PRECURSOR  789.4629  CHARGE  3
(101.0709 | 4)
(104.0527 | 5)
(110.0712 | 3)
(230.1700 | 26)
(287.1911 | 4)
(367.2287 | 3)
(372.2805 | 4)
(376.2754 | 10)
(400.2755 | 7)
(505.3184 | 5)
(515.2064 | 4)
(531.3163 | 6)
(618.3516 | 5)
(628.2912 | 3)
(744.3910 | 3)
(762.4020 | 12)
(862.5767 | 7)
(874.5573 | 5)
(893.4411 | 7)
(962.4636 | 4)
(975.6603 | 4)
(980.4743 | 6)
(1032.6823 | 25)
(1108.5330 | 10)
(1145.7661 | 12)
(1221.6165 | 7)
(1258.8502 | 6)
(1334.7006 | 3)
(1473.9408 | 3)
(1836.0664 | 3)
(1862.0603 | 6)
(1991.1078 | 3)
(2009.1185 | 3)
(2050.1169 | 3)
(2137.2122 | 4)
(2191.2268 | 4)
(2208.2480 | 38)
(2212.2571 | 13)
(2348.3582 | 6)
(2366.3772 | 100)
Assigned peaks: 376.2754 = y1 +K[TMT6plex], 505.3184 = y2 +E, 862.5767 = y3 +K[TMT6plex], 975.6603 = y4 +L, 1032.6823 = y5 +G, 1145.7661 = y6 +I, 1258.8502 = y7 +L, 1473.9408 = y9 +SQ, 1836.0664 = y13, 287.1911 = b1 +[TMT6plex]-G, 400.2755 = b2 +L, 531.3163 = b3 +M, 618.3516 = b4 +S, 762.4020 = b6 +SG, 893.4411 = b7 +M, 980.4743 = b8 +S, 1108.5330 = b9 +Q, 1221.6165 = b10 +L, 1334.7006 = b11 +I, 1862.0603 = b14 +GLK[TMT6plex], 1991.1078 = b15 +E, 744.3910 = b6-H2O, 962.4636 = b8-H2O, 372.2805 = a2, 2366.3772 = p, 101.0709 = immonium Q, 104.0527 = immonium M, 230.1700 = tag ion
Ranked matches:
  [TMT6plex]-GLMSSGMSQLIGLK[TMT6plex]EK[TMT6plex] (0.99)
Elemental formula: C95[13C]12H187N22[15N]3O29S2 | Calculated monoisotopic mass: 2365.3682 Da | Explained intensity: 77% | From protein: Plakophilin-1 (PKP1, Q13835) | Protein's organism: Homo sapiens | Precursor neutral mass: 2365.367 Da

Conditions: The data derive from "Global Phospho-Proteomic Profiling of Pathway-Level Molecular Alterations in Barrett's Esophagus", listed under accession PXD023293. The sample was taken from Homo sapiens. The sample: material: esophageal biopsy; multiplexed: Barrett's esophagus, paired adjacent normal and non-Barrett's control biopsies. Enzymatic digestion was performed using trypsin. The mass spectrometer used for acquisition was Q Exactive HF-X. Where isotope peaks gave a fragment's charge, it was converted to its singly charged m/z.